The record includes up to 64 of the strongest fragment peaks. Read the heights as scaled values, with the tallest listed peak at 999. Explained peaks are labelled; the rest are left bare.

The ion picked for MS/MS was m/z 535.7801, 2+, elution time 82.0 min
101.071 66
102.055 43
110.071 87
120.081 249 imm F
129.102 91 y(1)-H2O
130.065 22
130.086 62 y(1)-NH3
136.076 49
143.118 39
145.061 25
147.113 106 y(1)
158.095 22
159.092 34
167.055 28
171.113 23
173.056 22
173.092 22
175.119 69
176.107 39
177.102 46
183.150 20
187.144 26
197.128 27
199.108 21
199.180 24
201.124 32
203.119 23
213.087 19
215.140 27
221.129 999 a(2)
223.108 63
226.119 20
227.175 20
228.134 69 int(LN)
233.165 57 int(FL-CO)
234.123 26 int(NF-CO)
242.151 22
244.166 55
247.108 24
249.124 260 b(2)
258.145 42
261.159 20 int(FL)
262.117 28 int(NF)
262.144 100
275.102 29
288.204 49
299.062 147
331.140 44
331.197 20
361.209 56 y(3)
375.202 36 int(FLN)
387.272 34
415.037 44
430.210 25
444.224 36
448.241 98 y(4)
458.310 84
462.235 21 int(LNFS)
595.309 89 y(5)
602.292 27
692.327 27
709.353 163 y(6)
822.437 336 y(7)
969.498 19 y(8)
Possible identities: {"TFLNFSVDK": "confident"}
Mods: none | Formula: C50H75N11O15 | Bonds covered: 7 of 8 | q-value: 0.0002 | Precursor neutral mass: 1069.546 Da

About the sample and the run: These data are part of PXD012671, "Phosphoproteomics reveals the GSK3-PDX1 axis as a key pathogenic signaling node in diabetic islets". The study's record names Homo sapiens and Mus musculus. Recorded for this sample: material: pancreatic islets. Proteolysis: trypsin. Instrument used: Q Exactive. Fragmentation used: HCD.